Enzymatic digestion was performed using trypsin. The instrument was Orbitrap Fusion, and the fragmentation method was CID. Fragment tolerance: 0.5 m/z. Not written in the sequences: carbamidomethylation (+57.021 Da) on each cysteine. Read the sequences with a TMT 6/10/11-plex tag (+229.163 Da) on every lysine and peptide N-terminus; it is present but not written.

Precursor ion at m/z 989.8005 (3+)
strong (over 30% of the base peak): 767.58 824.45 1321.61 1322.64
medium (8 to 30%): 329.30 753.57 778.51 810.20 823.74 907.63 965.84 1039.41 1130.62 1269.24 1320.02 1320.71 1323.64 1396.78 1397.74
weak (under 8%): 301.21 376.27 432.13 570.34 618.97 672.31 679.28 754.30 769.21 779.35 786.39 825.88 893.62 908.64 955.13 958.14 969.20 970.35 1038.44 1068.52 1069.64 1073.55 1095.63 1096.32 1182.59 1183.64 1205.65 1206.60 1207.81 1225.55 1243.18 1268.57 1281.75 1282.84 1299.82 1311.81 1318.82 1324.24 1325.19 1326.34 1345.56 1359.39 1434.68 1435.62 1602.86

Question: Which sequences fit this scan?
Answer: VPGPVVECDVDHIPADMEACDIGSR (prob. 0.99)

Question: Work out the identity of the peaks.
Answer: 329.30: b1, 767.58: b12²⁺, 778.51: y7 or b6, 786.39: y14²⁺, 893.62: y16²⁺, 907.63: b7, 908.64: b7 isotope, 965.84: b16²⁺, 1038.44: y9, 1182.59: b9, 1206.60: y11-H2O, 1243.18: y22²⁺, 1268.57: b21²⁺, 1281.75: b10, 1282.84: b10 isotope, 1320.02: y24²⁺, 1321.61: y12, 1322.64: y12 isotope, 1325.19: b22²⁺, 1396.78: b11, 1397.74: b11 isotope, 1434.68: y13

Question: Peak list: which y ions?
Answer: y9, y12, y13, y14, y16, y22 and y24.

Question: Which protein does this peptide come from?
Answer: Phosphoglycerate kinase (PGK, A0SNX2), residues 278 to 302.